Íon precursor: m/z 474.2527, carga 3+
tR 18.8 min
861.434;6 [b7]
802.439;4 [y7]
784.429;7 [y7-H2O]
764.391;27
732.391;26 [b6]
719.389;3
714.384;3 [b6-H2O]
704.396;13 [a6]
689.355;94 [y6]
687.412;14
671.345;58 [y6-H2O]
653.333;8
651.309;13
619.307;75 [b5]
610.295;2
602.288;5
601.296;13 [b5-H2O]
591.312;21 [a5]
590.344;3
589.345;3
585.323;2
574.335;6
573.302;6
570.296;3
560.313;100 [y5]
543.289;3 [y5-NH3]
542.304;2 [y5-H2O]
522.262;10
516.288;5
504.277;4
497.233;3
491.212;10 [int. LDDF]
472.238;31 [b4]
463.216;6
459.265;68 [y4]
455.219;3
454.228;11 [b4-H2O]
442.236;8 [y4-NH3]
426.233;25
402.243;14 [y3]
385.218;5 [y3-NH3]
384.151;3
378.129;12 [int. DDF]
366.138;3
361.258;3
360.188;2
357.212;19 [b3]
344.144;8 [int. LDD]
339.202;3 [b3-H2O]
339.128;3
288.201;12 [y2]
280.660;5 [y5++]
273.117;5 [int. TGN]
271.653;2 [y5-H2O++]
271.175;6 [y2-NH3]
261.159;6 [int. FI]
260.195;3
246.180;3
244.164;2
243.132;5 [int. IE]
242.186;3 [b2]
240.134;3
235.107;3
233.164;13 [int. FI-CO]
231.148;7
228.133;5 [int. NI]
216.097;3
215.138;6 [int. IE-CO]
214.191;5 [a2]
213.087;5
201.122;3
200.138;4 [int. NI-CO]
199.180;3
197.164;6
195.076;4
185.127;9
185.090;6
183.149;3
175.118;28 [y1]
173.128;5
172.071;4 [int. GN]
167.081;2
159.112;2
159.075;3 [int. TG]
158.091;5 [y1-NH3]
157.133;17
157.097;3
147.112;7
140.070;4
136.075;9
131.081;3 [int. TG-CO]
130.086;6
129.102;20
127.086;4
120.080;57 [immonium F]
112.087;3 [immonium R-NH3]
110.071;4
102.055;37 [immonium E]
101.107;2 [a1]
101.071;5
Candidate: KLDDFIETGNIR (99%)
PTMs: none
Formula: C62H101N17O21
Matched intensity: 73%
Bond coverage: 10 of 11
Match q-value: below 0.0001
From protein: Scavenger receptor class B member 2 (SCARB2, A0A8C0TQJ6)
Precursor neutral mass: 1419.736 Da

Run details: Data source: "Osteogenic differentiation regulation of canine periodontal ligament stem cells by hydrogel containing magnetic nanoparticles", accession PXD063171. This sample is of Canis lupus lupus origin. Experimental condition: material: periodontal ligament stem cells. Digestion was done with trypsin. Mass spectrometer: Q Exactive.